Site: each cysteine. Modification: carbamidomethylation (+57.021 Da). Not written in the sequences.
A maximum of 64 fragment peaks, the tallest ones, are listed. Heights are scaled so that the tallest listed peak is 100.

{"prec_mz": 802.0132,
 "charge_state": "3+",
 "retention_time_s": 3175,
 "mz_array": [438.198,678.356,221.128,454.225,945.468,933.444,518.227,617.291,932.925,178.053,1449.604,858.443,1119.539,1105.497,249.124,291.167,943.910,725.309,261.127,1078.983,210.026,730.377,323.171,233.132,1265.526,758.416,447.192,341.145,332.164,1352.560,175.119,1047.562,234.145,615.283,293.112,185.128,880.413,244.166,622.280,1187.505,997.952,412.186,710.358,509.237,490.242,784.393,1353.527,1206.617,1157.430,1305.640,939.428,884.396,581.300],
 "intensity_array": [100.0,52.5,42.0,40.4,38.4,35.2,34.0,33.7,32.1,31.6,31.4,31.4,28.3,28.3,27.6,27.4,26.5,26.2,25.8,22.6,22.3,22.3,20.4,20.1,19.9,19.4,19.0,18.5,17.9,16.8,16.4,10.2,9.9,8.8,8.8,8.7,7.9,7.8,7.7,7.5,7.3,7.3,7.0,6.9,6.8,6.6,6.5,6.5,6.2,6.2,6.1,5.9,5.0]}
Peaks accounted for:
234.145: y(2) +SK
291.167: y(3) +G
454.225: y(4) +Y
617.291: y(5) +Y
730.377: y(6) +L
858.443: y(8) +GA
945.468: y(9) +S
1105.497: y(10) +C
1265.526: y(11) +C
1352.560: y(12) +S
1449.604: y(13) +P
725.309: y(13)++
943.910: y(17)++
261.127: b(2) +M[+15.9949]L
332.164: b(3) +A
447.192: b(4) +D
518.227: b(5) +A
615.283: b(6) +P
784.393: y(7)-NH3
233.132: a(2)
185.128: int. LA
323.171: int. PPQ
341.145: int. PQD
438.198: int. PPQD
622.280: int. PPQDPS
Best candidate: M[+15.9949]LADAPPQDPSCCSGALYYGSK
ID confidence: 99%
Chemical formula: C101H154N26O36S3; Monoisotopic mass: 2403.0181 Da; Error: -0.1 ppm; Cleavages seen: 16 of 21; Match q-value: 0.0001; Neutral mass: 2403.018 Da; Order not shown by the fragments: M1-L2, P7-D9, G15-A16, S21-K22

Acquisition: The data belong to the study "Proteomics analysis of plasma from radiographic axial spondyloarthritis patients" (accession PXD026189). The sample was taken from Homo sapiens. Sample details: material: depleted plasma; treatment: adalimumab; clinical group: axial spondyloarthritis, responder. Enzyme: trypsin. The instrument used was Q Exactive HF.